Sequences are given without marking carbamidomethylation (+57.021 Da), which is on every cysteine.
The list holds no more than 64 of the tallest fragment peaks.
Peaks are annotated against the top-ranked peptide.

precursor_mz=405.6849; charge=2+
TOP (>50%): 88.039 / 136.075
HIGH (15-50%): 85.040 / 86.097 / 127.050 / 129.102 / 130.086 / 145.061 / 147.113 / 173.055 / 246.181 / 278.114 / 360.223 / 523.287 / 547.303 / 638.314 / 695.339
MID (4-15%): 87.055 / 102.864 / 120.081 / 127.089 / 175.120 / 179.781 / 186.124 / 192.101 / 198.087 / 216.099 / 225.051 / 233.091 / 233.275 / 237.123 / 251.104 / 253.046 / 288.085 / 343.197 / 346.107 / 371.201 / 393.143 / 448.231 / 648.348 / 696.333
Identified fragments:
| m/z | ion |
|---|---|
| 147.113 | y1+ |
| 246.181 | y2+ |
| 360.223 | y3+ |
| 523.287 | y4+ |
| 638.314 | y5+ |
| 695.339 | y6+ |
| 173.055 | b2+ |
| 288.085 | b3+ |
| 129.102 | y1-H2O+ |
| 130.086 | y1-NH3+ |
| 343.197 | y3-NH3+ |
| 88.039 | a1+ |
| 145.061 | a2+ |
| 278.114 | internal-YN |
| 393.143 | internal-DYN |
| 87.055 | immonium N |
| 136.075 | immonium Y |
Best candidate: DGDYNVK
Probability: 99%
Modified residues: none
Chemical formula: C34H51N9O14
Cleavages seen: 6 of 6
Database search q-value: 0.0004
From protein: Translation initiation factor IF-3 (infC, Q1LP79)
Species: Cupriavidus metallidurans
Precursor neutral mass: 809.355 Da
Peptide ends: one end was not made by the enzyme
Order not fixed by the main ion series: none

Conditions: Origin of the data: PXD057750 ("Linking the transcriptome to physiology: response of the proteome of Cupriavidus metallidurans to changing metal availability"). The sample is from Cupriavidus metallidurans CH34. Conditions of this sample: medium: Tris-buffered mineral salt medium with sodium gluconate. Cleaved with trypsin. The peptide ions were fragmented by HCD; the mass spectrometer was Orbitrap Exploris 480.